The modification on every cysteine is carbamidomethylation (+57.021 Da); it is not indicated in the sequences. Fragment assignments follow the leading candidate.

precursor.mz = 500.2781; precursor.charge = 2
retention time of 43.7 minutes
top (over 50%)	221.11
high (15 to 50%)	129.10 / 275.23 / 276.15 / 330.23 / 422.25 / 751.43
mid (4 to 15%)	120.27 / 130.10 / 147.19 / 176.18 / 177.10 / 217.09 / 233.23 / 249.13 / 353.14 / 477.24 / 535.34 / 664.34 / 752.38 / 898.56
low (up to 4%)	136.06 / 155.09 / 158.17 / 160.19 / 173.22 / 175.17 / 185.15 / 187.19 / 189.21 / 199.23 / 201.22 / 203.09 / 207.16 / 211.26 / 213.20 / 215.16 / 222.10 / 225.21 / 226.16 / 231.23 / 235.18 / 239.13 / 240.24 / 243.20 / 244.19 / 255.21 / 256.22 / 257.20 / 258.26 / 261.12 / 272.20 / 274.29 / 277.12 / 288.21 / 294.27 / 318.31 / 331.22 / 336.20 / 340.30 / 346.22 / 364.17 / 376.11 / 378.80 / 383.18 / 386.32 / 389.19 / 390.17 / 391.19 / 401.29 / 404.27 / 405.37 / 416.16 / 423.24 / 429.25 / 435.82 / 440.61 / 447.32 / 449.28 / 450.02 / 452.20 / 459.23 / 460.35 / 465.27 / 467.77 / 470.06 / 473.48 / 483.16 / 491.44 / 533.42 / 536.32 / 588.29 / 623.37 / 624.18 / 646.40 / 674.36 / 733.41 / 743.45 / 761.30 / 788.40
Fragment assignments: 147.19 = y(1) +K, 275.23 = y(2) +K, 422.25 = y(3) +F, 535.34 = y(4) +I, 664.34 = y(5) +E, 751.43 = y(6) +S, 898.56 = y(7) +F, 249.13 = b(2) +TF, 336.20 = b(3) +S, 129.10 = y(1)-H2O, 257.20 = y(2)-H2O, 733.41 = y(6)-H2O, 221.11 = a(2), 423.24 = y(3)+i, 536.32 = y(4)+i, 752.38 = y(6)+i
Assignment: TFSEIFKK
Reliability: 99%
Runners-up: none in contention
Modified residues: none
Elemental formula: C48H74N10O13
Error: -2.0 ppm
Bond coverage: 7 of 7
Source protein: Transketolase (TKT, P29401)
Position in protein: 346-353
Neutral mass: 998.542 Da
Cleavage: one end was not made by the enzyme
Order taken from the database: none

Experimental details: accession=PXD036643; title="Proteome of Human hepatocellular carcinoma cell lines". Species: Homo sapiens. Cells lysed in T-PER with sonication, FASP trypsin digestion, high-pH reversed-phase tip fractionation into six fractions; nanoLC C18 80-min gradient on Orbitrap Fusion Lumos, DDA with HCD and ion-trap MS2. Conditions of this sample: run type: fraction series; strain: HCCLM3; material: cultured cells; health: hepatocellular carcinoma; medium: DMEM with 10% fetal bovine serum; extract: whole-cell lysate tryptic peptides, high-pH reversed-phase fractionated; fraction: 5. Protease for the digest: trypsin. Peptides were fragmented with HCD. The fragment scans are low resolution (about ±0.5 m/z).